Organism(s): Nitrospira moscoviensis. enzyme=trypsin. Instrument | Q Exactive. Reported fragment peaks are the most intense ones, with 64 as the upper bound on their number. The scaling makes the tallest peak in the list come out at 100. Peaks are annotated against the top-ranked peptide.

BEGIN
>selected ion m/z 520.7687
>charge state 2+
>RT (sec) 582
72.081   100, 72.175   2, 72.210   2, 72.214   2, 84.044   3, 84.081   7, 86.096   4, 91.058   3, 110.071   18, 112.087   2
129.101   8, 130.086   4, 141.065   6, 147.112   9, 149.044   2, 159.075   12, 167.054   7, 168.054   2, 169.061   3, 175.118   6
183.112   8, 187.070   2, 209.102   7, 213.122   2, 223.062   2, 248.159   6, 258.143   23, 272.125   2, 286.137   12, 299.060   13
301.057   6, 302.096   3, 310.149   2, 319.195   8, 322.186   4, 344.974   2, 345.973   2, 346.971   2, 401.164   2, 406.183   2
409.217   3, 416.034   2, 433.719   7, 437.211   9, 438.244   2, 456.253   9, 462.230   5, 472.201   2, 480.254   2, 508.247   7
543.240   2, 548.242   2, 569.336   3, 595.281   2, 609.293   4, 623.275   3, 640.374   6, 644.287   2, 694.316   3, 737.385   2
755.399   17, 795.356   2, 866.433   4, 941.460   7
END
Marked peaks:
- imm(V), 72.081
- imm(E-H2O), 84.044
- imm(K-NH3), 84.081
- imm(L/I), 86.096
- imm(H), 110.071
- a1, 129.101
- y1-NH3, 130.086
- y1, 147.112
- internal-DA-CO, 159.075
- internal-DA, 187.070
- internal-HA, 209.102
- y2, 248.159
- a2, 258.143
- b2, 286.137
- internal-HAT, 310.149
- y3, 319.195
- internal-ALH, 322.186
- b3, 401.164
- y8-H2O++, 433.719
- internal-DALH, 437.211
- y4-H2O, 438.244
- y4, 456.253
- b4, 472.201
- y5, 569.336
- y6, 640.374
- y7-H2O, 737.385
- y7, 755.399
- y8-H2O, 866.433
Sequence: (cam)-VEDALHATK
Estimated probability: 60%
Could also be: VE(cam)DALHATK (30%)
Localization is not certain.
From protein: Chaperonin GroEL (groEL, A0A0K2G9S5)
Residues: 395-403